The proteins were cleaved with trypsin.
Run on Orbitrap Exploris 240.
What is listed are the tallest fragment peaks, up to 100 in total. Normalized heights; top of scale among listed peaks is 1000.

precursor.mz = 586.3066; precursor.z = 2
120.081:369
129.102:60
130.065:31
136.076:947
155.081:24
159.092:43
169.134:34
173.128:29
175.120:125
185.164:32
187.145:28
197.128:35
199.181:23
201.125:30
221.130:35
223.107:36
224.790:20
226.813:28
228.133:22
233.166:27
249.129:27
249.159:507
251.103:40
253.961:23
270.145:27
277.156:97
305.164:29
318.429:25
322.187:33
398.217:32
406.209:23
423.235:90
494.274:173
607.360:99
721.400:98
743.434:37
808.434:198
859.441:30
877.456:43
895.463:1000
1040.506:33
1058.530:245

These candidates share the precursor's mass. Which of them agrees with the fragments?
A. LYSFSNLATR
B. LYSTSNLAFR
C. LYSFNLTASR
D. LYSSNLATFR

Which one? D, LYSSNLATFR. Matched b and y ions per candidate: 5 for A, 6 for B, 5 for C and 10 for D.

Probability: 99%
Fragment annotation: 895.463: y8, 136.076: Y immonium, 249.159: a2, 120.081: F immonium, 1058.530: y9, 808.434: y7, 494.274: y4, 175.120: y1, 607.360: y5, 721.400: y6, 277.156: b2, 423.235: y3, 877.456: y8-H2O, 251.103: internal YS, 223.107: internal YS-CO, 322.187: y2, 305.164: y2-NH3, 406.209: y3-NH3, 228.133: internal NL